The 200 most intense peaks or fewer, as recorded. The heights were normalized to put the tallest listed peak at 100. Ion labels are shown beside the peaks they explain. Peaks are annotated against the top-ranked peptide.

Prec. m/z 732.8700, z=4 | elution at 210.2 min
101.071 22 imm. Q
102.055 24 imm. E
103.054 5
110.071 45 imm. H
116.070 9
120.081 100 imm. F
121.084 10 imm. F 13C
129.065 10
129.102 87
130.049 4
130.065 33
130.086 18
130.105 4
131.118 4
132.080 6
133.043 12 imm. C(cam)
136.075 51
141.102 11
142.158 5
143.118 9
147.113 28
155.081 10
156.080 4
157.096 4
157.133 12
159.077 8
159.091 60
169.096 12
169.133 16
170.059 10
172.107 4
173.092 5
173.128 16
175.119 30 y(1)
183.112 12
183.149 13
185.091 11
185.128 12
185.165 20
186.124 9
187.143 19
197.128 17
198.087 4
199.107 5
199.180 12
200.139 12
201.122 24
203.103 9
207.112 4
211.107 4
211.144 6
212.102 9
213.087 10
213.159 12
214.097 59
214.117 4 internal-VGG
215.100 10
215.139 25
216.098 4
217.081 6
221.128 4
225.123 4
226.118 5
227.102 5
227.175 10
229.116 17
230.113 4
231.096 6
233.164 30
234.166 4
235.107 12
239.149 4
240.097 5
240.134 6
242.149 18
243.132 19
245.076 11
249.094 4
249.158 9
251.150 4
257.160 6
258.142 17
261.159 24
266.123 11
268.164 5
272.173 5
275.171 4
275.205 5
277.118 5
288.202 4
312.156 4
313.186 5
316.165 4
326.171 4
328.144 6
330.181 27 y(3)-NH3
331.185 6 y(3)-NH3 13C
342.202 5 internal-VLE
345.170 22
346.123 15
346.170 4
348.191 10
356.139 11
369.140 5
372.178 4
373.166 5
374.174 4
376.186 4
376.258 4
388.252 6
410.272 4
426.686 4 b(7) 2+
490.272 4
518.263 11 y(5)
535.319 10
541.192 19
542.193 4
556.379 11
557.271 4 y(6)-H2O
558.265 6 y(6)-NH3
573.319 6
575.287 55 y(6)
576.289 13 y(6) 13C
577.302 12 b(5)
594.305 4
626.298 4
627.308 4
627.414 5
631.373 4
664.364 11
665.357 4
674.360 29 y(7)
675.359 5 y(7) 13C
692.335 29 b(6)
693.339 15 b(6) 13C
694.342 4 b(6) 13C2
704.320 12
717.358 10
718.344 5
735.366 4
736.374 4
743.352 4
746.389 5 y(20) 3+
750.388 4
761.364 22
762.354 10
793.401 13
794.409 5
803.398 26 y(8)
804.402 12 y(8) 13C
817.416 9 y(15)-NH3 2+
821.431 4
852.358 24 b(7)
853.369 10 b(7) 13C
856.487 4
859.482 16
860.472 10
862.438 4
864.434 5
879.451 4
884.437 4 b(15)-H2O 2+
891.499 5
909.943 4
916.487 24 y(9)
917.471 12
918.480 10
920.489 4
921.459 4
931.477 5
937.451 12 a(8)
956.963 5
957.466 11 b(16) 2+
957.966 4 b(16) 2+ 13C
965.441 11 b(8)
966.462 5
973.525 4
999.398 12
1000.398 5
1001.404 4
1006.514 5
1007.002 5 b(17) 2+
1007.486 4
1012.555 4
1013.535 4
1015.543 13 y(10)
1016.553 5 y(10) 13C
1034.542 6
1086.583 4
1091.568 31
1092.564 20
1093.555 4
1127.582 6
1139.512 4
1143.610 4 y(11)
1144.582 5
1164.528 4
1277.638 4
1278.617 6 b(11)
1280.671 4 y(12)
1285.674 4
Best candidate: TRTFADC(cam)IQ(deam)ALLEQHQVLEVGGNTAR (60%); or TRTFADC(cam)IQALLEQ(deam)HQVLEVGGNTAR (15%); or TRTFADC(cam)IQALLEQHQ(deam)VLEVGGNTAR (15%)
Too few site-determining ions to place the modification firmly.
Precursor neutral mass: 2927.451 Da

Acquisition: The specimen is from Homo sapiens. Recorded for this sample: material: fibroblast cells; treatment: interleukin 1-beta; extract: nuclear protein fraction; method: data-dependent LC-MS/MS, Q Exactive, label-free. Proteolysis: trypsin. The peptide ions were fragmented by HCD.